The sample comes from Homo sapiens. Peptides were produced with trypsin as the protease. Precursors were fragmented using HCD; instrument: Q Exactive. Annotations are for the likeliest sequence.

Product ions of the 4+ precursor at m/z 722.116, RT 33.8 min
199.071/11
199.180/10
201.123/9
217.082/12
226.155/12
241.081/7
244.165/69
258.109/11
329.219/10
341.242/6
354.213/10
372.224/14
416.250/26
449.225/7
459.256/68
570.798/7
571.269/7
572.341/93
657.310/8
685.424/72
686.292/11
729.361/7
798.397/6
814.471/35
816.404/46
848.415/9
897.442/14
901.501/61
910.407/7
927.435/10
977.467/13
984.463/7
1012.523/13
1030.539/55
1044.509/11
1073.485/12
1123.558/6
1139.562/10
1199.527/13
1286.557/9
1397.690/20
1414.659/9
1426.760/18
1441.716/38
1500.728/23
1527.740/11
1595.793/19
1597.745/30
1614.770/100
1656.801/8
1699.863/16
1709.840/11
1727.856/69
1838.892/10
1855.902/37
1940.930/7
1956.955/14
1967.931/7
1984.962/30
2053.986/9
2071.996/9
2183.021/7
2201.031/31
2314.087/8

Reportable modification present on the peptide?
None to report.

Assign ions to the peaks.
y2 +PK at 244.165, y3 +Q at 372.224, y4 +S at 459.256, y5 +L at 572.341, y6 +I at 685.424, y7 +E at 814.471, y8 +S at 901.501, y9 +E at 1030.539, y17 at 1956.955, b2 +SL at 201.123, b3 +K at 329.219, b4 +S at 416.250, b8 at 816.404, b14 at 1500.728, b15 +N at 1614.770, b16 +L at 1727.856, b17 +Q at 1855.902, b18 +E at 1984.962, b19 +S at 2071.996, b20 +E at 2201.031, y2-H2O at 226.155, y3-H2O at 354.213, y9-H2O at 1012.523, y10-H2O++ at 570.798, b8-H2O at 798.397, b15-NH3 at 1597.745, b16-H2O at 1709.840, b17-NH3 at 1838.892, b18-NH3 at 1967.931, b18-NH3++ at 984.463, b19-H2O at 2053.986, b20-H2O at 2183.021, a16 at 1699.863, internal-DT-H2O at 199.071, internal-DT at 217.082, internal-QE at 258.109

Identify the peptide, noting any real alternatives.
SLKSPSDTLDGRNENLQESEILSQPK - 0.99

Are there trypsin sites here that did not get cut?
2 left uncut: after K3 and R12.